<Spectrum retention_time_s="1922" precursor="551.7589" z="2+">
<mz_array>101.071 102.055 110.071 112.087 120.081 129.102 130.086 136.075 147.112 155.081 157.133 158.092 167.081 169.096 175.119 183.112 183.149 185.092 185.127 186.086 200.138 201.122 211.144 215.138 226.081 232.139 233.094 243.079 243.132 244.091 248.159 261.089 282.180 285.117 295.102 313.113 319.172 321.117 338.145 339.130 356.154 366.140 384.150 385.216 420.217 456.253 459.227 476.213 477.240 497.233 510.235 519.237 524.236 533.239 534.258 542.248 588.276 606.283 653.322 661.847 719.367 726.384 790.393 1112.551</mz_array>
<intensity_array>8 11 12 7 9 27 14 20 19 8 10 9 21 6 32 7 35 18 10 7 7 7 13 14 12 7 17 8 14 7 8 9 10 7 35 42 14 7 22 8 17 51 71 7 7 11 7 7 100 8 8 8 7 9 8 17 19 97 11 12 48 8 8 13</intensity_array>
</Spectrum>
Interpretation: (-17.03)-QNSALEGTSGR
Estimated confidence: very strong, 99%
Competing matches: nothing close
Modified residues: cyclisation to pyroglutamate on the N-terminus
Precursor error: -1.6 ppm
Bonds covered: 9 of 10
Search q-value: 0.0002
Neutral mass: 1101.503 Da
Order not shown by the fragments: Q1-N2
Peak identities:
101.071  immonium Q
102.055  immonium E
112.087  immonium R-NH3
157.133  internal-AL-CO
158.092  y1-NH3
175.119  y1
185.127  internal-AL
215.138  internal-LE-CO
226.081  b2
232.139  y2
243.132  internal-LE
285.117  a3
295.102  b3-H2O
313.113  b3
319.172  y3
356.154  a4
366.140  b4-H2O
384.150  b4
420.217  y4
459.227  y5-H2O
477.240  y5
497.233  b5
588.276  y6-H2O
606.283  y6
719.367  y7

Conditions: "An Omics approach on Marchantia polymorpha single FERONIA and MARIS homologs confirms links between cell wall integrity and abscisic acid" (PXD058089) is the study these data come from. In terms of species, the sample is from Marchantia polymorpha. Conditions of this sample: run type: fraction series; material: thallus with rhizoids; pooled conditions: Tak-1, Tak-2, Mpfer-1, Mpmri-1; extract: strong cation exchange fractionation; fraction: SCX fraction 5. Protease for the digest: trypsin. Fragmentation by HCD; spectra measured on Q Exactive Plus.